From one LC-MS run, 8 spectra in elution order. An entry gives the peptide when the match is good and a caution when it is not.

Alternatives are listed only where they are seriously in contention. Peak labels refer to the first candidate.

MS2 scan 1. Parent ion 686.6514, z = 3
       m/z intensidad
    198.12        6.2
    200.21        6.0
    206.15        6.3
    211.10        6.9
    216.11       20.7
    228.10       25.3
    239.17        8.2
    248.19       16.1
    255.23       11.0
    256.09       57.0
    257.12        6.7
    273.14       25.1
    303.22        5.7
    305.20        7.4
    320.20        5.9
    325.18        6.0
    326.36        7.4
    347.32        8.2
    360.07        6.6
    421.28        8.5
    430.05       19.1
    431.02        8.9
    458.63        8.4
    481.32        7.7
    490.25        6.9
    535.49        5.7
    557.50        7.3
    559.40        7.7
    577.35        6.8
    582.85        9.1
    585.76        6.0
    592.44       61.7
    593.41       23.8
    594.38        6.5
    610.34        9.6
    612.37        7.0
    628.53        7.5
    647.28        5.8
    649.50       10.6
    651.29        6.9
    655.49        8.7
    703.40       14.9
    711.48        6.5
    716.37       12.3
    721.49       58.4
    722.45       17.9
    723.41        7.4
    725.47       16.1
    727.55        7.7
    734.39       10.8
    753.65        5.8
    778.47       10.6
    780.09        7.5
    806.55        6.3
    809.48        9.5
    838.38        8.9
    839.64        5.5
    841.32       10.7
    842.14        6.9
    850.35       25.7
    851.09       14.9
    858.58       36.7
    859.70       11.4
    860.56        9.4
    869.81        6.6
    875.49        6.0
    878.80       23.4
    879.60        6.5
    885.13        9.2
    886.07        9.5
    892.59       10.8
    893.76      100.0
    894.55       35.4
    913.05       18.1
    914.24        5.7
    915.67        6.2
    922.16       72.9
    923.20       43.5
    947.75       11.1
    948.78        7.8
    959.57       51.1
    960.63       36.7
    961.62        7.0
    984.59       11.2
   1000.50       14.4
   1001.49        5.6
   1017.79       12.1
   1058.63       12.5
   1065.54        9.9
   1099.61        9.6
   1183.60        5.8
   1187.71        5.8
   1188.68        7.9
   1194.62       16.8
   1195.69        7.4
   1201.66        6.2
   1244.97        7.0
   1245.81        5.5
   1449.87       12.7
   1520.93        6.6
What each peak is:
ion	m/z
y2 +TK	248.19
y3 +V	347.32
y5 +ST	535.49
y6 +G	592.44
y7 +E	721.49
y8 +H	858.58
y8^2	430.05
y9 +T	959.57
y10 +V	1058.63
y11 +E	1187.71
y15^2	850.35
y16^2 +S	893.76
b2 +SK(+57.02)	273.14
b5 +SSY	610.34
b6 +T	711.48
b8 +C(+57.02)E	1000.50
b9 +V	1099.61
y7-H2O	703.40
b2-H2O	255.23
b10-NH3	1183.60
y6 isotope	593.41
y7 isotope	722.45
y8 isotope	859.70
y9 isotope	960.63
b8 isotope	1001.49
Call: SK(+57.02)SSYTC(+57.02)EVTHEGSTVTK
Conf.: toss-up
Lower-ranked matches: (+57.02)-SKSSYTC(+57.02)EVTHEGSTVTK (long shot)
Localization is not certain.

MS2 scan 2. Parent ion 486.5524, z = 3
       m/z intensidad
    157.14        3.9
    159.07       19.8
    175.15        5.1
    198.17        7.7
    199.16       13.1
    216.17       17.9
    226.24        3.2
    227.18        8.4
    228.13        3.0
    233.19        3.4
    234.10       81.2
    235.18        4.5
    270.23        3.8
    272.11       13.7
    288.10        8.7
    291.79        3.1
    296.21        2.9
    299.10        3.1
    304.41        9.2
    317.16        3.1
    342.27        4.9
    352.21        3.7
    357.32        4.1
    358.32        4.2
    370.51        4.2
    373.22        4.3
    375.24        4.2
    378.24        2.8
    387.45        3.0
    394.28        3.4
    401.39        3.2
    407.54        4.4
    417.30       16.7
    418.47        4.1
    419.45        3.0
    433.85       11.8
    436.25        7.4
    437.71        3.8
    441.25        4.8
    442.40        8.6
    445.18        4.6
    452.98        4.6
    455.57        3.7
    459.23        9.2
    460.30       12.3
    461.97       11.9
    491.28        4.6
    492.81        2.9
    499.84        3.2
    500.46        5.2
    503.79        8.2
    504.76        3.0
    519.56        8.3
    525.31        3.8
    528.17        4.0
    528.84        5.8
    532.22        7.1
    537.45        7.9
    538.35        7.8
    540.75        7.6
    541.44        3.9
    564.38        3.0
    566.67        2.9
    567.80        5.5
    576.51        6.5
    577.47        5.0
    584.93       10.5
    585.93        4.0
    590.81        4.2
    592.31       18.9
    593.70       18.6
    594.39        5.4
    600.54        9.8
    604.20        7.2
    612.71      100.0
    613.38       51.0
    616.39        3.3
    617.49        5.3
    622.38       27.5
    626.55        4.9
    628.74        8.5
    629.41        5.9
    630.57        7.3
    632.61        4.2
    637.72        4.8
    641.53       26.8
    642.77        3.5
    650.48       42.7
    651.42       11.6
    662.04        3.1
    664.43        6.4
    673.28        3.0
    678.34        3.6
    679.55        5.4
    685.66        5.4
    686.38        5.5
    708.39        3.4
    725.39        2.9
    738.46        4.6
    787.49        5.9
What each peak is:
ion	m/z
y2 +SK	234.10
y5 +DQD	592.31
y10^2	593.70
y11^2 +L	650.48
b2 +SA	159.07
b3 +L	272.11
b8^2	433.85
b11^2 +DQD	612.71
y2-H2O	216.17
y4-H2O	459.23
y10-H2O^2	584.93
Call: SALLDEAKDQDSK plus a calcium ion in place of two protons (+37.947 Da), site not determined
Conf.: very likely
Lower-ranked matches: none

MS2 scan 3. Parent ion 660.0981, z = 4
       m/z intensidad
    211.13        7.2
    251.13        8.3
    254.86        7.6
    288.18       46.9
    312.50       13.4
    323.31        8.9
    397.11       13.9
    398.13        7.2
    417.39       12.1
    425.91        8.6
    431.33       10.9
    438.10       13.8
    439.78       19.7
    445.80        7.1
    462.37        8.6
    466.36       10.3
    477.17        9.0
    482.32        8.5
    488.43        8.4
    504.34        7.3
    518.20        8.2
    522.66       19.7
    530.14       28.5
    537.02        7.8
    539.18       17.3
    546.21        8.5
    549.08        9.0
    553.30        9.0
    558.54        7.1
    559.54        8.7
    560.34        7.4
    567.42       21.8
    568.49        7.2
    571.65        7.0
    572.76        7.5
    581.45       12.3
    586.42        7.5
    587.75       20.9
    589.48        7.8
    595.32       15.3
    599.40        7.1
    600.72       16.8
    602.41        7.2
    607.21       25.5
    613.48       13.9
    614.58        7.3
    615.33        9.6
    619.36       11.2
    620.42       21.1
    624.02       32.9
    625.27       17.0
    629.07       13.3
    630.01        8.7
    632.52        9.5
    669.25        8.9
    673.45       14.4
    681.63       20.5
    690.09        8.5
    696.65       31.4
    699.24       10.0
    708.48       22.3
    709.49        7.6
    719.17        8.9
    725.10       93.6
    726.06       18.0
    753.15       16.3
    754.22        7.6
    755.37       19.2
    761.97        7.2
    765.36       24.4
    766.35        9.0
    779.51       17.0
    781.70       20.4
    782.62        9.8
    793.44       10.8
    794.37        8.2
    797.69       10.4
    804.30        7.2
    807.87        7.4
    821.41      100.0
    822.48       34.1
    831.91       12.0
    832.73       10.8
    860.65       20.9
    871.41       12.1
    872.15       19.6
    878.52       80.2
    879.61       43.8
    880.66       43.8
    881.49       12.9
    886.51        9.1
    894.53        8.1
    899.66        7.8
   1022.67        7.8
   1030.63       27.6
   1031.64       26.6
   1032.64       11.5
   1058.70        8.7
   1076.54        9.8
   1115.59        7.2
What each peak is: none made
Call: none found

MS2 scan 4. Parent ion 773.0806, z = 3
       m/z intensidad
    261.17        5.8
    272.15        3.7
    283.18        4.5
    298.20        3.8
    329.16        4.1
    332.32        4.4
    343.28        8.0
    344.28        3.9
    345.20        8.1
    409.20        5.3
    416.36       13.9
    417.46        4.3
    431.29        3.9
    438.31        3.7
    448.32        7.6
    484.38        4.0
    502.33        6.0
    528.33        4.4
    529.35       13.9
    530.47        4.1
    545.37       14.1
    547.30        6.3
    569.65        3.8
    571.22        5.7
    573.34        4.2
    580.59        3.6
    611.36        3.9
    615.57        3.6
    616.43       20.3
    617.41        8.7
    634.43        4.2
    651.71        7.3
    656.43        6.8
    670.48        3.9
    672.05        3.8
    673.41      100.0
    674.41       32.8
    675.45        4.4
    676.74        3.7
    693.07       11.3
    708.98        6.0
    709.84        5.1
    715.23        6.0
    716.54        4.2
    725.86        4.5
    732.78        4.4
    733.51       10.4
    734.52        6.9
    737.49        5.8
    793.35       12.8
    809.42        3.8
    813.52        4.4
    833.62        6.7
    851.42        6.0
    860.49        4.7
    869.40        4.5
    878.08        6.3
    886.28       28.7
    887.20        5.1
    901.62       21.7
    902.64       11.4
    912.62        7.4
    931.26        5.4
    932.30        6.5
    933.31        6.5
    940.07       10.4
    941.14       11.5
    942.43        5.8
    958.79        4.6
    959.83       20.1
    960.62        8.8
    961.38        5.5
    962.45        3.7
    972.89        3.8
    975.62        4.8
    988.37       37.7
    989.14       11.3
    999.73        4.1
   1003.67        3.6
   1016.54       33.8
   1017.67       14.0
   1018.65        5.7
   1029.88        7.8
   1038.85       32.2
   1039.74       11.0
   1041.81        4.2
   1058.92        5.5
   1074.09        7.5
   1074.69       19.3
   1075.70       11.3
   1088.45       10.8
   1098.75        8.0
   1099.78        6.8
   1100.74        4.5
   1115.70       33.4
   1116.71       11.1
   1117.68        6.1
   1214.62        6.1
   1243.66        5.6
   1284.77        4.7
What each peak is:
ion	m/z
y3 +LGR	345.20
y4 +A	416.36
y5 +E	545.37
y6 +A	616.43
y7 +G	673.41
y9 +EV	901.62
y10 +D	1016.54
y11 +V	1115.70
y12 +K	1243.66
y13^2 +V	672.05
y15^2 +GK(+57.02)	793.35
y16^2 +W	886.28
y17^2 +F	959.83
y18^2 +G	988.37
y19^2 +T	1038.85
y19^3	693.07
y20^2 +V	1088.45
b4	343.28
b6 +GF	547.30
b7 +W	733.51
b9 +GK(+57.02)	975.62
b10 +V	1074.69
b13^2 +KVD	708.98
y7-NH3	656.43
b6-H2O or y15^3	529.35
y4 isotope	417.46
y6 isotope	617.41
y7 isotope	674.41
y9 isotope	902.64
y10 isotope	1017.67
b10 isotope	1075.70
y11 isotope	1116.71
Call: AAVTGFWGK(+57.02)VKVDEVGAEALGR
Conf.: likely
Lower-ranked matches: none

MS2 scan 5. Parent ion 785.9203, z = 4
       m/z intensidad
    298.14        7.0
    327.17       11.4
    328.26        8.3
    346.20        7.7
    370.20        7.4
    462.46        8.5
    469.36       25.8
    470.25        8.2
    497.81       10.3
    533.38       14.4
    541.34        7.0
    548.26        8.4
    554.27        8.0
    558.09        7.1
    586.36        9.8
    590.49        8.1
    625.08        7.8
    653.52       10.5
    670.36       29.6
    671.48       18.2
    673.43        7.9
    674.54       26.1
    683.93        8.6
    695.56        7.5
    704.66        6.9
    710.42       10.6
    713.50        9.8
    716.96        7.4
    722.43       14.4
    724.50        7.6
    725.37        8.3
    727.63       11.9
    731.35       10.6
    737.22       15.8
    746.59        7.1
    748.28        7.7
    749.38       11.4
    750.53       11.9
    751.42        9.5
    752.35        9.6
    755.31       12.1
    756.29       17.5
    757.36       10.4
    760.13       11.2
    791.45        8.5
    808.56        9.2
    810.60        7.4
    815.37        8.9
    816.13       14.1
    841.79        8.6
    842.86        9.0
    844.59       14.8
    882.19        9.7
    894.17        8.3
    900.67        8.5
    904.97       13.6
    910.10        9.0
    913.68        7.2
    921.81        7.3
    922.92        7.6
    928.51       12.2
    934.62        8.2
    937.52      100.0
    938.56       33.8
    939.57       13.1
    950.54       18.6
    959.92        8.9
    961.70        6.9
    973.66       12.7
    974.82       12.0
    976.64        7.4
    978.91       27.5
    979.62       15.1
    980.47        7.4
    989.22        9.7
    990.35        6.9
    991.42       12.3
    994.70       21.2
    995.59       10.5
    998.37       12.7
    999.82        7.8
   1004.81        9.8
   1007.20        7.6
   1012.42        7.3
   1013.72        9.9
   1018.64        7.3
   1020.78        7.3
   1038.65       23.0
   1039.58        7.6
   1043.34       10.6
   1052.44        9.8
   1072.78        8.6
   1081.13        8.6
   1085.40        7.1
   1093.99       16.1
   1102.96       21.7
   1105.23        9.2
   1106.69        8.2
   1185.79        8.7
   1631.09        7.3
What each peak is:
ion	m/z
y5	533.38
y6 +H	670.36
y9 +PAV	937.52
y9^2	469.36
y10 +T	1038.65
y14^2	756.29
y17^2 +C(+57.02)HL	961.70
b6	722.43
b8 +LV	934.62
b24^3	894.17
y9 isotope	938.56
y10 isotope	1039.58
Call: (+57.02)-LLSHTLLVTLAC(+57.02)HLPNDFTPAVHASLDK
Conf.: toss-up
Lower-ranked matches: LLSH(+57.02)TLLVTLAC(+57.02)HLPNDFTPAVHASLDK (long shot)
Localization is not certain.

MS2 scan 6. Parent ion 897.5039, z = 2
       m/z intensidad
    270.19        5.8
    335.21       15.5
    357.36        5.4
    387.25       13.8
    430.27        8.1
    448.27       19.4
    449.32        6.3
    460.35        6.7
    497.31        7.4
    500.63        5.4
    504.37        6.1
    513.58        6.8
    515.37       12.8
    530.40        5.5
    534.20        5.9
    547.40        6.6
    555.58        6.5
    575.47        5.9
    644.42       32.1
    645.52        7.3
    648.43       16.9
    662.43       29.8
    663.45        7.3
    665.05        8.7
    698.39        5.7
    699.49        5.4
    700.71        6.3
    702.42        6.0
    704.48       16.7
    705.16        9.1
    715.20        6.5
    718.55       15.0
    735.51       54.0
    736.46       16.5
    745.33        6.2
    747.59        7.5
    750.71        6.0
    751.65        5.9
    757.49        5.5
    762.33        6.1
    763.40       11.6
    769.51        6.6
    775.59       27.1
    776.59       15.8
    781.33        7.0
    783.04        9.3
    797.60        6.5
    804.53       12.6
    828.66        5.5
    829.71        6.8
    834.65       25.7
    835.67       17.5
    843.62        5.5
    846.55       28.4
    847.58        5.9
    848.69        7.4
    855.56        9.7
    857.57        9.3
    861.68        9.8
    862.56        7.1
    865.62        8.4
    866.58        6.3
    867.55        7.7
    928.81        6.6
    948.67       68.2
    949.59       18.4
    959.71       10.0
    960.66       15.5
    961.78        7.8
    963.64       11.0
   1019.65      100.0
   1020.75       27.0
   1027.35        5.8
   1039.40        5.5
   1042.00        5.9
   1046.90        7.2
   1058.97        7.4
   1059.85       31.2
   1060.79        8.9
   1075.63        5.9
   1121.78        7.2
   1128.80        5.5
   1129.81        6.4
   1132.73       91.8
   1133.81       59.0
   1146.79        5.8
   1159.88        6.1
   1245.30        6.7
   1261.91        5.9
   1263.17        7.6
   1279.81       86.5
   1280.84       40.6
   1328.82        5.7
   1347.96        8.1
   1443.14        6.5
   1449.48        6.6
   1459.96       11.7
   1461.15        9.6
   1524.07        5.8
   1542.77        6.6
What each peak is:
ion	m/z
y3 +TSK	335.21
y4 +L	448.27
y5 +V	547.40
y6 +T	648.43
y7 +S	735.51
y8 +V	834.65
y9 +N	948.67
y10 +A	1019.65
y11 +L	1132.73
y12 +F	1279.81
y13^2 +K	704.48
b4	387.25
b5 +K	515.37
b6 +F	662.43
b7 +L	775.59
b8 +A	846.55
b9 +N	960.66
b10 +V	1059.85
b11 +S	1146.79
b14 +TVL	1459.96
y4-H2O	430.27
y7-NH3	718.55
b5-H2O	497.31
b6-H2O	644.42
b7-H2O	757.49
b8-H2O	828.66
b11-H2O	1128.80
b13-H2O	1328.82
a7	747.59
y4 isotope	449.32
b6 isotope	663.45
y7 isotope	736.46
b7 isotope	776.59
y8 isotope	835.67
b8 isotope	847.58
y9 isotope	949.59
b9 isotope	961.78
y10 isotope	1020.75
b10 isotope	1060.79
y11 isotope	1133.81
y12 isotope	1280.84
b14 isotope	1461.15
Call: ASLDKFLANVSTVLTSK
Conf.: near certain
Lower-ranked matches: none
Mods: none
Monoisotopic mass: 1792.9935 Da
Explained intensity: 71%

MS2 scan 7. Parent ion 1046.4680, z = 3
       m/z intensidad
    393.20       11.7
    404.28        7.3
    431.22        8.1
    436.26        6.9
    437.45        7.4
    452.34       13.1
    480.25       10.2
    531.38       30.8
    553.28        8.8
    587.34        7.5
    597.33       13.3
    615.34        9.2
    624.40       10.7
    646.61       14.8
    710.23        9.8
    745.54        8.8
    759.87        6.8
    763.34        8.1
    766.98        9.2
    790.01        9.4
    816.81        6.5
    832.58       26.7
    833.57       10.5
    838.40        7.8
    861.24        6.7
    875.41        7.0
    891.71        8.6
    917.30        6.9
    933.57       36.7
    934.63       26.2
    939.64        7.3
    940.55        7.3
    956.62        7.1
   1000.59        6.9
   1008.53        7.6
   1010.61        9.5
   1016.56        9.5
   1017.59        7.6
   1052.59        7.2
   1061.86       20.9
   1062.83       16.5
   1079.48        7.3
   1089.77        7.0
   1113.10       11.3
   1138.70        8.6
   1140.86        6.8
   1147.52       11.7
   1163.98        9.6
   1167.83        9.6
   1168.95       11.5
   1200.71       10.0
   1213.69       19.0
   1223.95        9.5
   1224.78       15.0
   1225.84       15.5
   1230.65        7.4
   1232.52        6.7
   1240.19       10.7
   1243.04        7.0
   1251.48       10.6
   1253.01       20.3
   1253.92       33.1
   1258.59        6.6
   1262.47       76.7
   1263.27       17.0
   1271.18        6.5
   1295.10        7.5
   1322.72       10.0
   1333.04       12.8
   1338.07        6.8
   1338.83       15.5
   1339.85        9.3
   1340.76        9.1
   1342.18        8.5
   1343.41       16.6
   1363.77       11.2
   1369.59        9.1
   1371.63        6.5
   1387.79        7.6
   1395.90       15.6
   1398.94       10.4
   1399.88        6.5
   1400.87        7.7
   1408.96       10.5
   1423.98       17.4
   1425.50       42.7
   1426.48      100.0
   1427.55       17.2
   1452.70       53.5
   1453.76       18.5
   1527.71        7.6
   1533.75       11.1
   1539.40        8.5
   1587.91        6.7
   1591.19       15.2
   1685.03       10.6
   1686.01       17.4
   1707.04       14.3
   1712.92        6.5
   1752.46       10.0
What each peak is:
ion	m/z
y4	531.38
y5 +D	646.61
y6 +V	745.54
y7 +S	832.58
y8 +T	933.57
y10 +YQ	1224.78
y11 +N	1338.83
y14 +FLS	1686.01
y21^2	1213.69
y22^2 +P	1262.47
y23^2 +C(+57.02)	1342.18
y24^2 +Y	1423.98
b5	615.34
b13	1452.70
b15 +FL	1712.92
b25^2	1425.50
b5-H2O	597.33
b16-H2O^2	891.71
b23-H2O^2	1295.10
a5	587.34
y7 isotope	833.57
y8 isotope	934.63
y11 isotope	1339.85
b13 isotope	1453.76
Call: FGSYC(+57.02)PTTC(+57.02)GIADFLSNYQTSVDKDLR and a sodium ion in place of a proton (+21.982 Da), position not fixed by the fragments
Conf.: very likely
Lower-ranked matches: none

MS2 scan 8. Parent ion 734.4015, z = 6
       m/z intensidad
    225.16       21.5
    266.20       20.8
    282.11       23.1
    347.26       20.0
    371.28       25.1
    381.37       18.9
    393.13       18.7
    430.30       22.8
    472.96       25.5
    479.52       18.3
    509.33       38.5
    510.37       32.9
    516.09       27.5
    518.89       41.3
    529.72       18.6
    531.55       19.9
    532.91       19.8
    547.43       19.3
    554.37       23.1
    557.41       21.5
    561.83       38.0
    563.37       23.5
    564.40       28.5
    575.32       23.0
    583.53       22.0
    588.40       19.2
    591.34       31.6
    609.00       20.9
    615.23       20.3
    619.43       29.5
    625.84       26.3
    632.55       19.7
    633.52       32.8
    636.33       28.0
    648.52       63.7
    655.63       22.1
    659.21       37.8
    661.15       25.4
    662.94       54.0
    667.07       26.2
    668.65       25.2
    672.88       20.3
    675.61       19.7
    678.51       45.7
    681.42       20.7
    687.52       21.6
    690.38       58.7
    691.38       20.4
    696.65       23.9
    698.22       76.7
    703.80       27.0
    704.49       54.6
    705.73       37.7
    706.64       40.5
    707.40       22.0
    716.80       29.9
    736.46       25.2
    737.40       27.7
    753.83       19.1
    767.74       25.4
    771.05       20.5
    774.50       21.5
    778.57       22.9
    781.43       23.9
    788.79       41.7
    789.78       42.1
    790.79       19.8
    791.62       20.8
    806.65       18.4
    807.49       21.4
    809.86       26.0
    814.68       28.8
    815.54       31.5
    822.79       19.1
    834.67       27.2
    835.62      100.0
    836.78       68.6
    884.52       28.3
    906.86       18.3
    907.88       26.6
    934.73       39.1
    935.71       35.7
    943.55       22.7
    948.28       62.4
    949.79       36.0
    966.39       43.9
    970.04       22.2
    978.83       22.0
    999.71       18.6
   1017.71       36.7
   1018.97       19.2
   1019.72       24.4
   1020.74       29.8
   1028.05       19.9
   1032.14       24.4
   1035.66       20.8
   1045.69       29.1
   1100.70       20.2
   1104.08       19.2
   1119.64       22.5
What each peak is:
ion	m/z
y5	547.43
y6 +T	648.52
y8 +VS	834.67
y10 +AN	1019.72
y18^2	966.39
b3 +(+57.02)-LLS	371.28
b7	835.62
b8 +V	934.73
b9 +T	1035.66
b14^2	815.54
b17^2 +PND	978.83
b9-H2O	1017.71
b6-H2O or y13^2	704.49
b7 isotope	836.78
Call: (+57.02)-LLSHTLLVTLAC(+57.02)HLPNDFTPAVHASLDKFLANVSTVLTSK
Conf.: long shot
Lower-ranked matches: LLSH(+57.02)TLLVTLAC(+57.02)HLPNDFTPAVHASLDKFLANVSTVLTSK (long shot)
Localization is not certain.

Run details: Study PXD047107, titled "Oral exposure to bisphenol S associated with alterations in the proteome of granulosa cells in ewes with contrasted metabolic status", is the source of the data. The biological source of the sample is Ovis aries. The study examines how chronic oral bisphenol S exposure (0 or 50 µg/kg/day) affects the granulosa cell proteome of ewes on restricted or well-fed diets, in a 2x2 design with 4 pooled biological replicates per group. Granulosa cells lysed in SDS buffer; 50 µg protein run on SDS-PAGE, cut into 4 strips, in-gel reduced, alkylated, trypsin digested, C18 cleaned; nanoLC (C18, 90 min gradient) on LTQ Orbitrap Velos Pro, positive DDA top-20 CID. Recorded for this sample: strain: Ile-de-France; material: granulosa cells from preovulatory follicles; fraction: gel band 4. Proteolytic enzyme: trypsin. Instrument for these spectra: LTQ Orbitrap Velos. Fragments were measured at unit resolution, so match them within 0.5 m/z.